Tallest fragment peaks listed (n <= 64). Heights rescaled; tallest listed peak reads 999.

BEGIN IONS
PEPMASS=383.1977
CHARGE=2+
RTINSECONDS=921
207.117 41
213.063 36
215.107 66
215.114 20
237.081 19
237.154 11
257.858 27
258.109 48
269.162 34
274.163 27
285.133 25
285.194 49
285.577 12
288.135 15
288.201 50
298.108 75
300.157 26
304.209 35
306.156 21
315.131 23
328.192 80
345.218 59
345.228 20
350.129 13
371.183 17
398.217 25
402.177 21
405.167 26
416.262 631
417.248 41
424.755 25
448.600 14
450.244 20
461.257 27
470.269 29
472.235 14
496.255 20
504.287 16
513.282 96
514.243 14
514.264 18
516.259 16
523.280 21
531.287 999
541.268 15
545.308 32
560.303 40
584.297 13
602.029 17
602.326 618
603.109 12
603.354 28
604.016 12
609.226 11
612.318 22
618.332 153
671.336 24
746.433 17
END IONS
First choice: YADALGR (98%)
Mods: none
Chemical formula: C33H52N10O11
Matched intensity: 66%
Bond coverage: 4 of 6
Protein's organism: Caulobacter vibrioides
Order not shown by the fragments: L5-R7
Marked peaks: 345.228 -> y3, 416.262 -> y4, 531.287 -> y5, 602.326 -> y6, 350.129 -> b3, 215.114 -> y2-NH3, 328.192 -> y3-NH3, 513.282 -> y5-H2O, 514.264 -> y5-NH3, 207.117 -> a2, 258.109 -> int(ADA), 300.157 -> int(DAL)

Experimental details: Sampled organism(s): Caulobacter vibrioides NA1000. Experimental condition: strain: NA1000; medium: PYE. Proteolysis: trypsin. The peptides were measured on timsTOF Pro.